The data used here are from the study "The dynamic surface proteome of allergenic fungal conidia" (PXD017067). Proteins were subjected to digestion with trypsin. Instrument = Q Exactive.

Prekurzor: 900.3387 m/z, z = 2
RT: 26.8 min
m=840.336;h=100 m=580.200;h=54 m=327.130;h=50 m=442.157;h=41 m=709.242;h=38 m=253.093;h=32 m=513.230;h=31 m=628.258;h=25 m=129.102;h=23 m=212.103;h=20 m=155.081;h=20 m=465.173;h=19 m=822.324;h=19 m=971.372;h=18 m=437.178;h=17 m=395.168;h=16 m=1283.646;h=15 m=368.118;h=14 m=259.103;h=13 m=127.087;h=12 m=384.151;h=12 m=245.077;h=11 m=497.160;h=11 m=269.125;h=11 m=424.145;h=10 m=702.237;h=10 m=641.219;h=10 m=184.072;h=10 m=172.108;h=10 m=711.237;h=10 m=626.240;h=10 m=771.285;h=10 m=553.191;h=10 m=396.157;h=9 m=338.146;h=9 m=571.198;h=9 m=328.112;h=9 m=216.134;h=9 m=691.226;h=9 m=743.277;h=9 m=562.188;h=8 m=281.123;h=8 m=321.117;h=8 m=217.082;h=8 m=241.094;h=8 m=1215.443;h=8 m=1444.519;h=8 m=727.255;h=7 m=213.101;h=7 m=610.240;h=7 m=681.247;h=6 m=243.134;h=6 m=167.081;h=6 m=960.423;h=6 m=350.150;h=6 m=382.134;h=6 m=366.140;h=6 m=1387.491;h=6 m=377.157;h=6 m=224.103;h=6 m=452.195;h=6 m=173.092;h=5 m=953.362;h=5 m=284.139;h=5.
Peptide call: GSGGPGGDDEMPDDHDEL (0.99)
Calculated mass: 1798.6588 Da; Bond coverage: 9 of 17; Protein match: Endoplasmic reticulum chaperone BIP (AA0117_g6657, A0A177D9G3); Stretches of unproven order: G1-G4, G7-D8, D9-E10, H15-L18
Ion assignments:
y4	513.230
y5	628.258
y6	743.277
y7	840.336
y8	971.372
y10	1215.443
y12	1387.491
y13	1444.519
y14++	771.285
b4	259.103
y2-H2O	243.134
y5-H2O	610.240
y7-H2O	822.324
y8-H2O	953.362
b3-H2O	184.072
b4-H2O	241.094
b5-H2O	338.146
b6-H2O	395.168
b7-H2O	452.195
GGP internal	212.103
GGPG internal	269.125
PGGD internal	327.130
PDD internal	328.112
DDH internal	368.118
HDE internal	382.134
PGGDD internal	442.157
PDDH internal	465.173
DHDE internal	497.160
PGGDDE internal	571.198
PDDHD internal	580.200
PDDHDE internal	709.242